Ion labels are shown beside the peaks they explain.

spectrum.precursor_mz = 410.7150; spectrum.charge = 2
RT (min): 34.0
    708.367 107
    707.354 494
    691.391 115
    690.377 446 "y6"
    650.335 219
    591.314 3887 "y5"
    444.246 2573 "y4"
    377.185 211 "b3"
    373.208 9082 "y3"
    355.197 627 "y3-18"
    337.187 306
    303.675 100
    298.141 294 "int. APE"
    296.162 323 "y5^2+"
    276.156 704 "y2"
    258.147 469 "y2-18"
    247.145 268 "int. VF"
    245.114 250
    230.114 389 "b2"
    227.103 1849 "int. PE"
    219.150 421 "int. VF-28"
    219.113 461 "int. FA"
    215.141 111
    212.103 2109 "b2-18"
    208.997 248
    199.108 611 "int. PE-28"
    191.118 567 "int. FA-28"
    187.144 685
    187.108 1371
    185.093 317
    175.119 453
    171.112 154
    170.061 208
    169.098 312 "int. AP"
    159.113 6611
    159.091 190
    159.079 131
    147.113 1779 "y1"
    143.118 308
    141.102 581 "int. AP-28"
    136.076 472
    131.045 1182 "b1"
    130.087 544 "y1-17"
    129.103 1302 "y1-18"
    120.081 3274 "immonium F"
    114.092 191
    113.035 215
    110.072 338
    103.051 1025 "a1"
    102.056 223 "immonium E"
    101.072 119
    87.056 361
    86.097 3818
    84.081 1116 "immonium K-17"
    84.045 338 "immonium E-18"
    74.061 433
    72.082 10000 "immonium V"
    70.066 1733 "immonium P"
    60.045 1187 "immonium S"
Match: [Carbamyl]-SVFAPEK
Confidence in the match: probable
Not ruled out: none close
Formula: C37H57N9O12; Share of listed intensity explained: 73%; Cleavages seen: 6 of 6; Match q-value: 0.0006; Measured neutral mass: 819.415 Da

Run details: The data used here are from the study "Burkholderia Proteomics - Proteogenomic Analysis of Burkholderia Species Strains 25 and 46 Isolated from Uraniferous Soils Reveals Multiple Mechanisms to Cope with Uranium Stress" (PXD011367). The sample was obtained from Burkholderia sp. H5.7(2011). Sample details: strain: SRS-46; genome: SAMN08567954; material: cells; treatment: uranyl nitrate; dose: 1000 µM uranium; time: 1 day; medium: 4 M medium with 0.04% yeast extract. Digest: trypsin. The mass spectrometer used for acquisition was Q Exactive.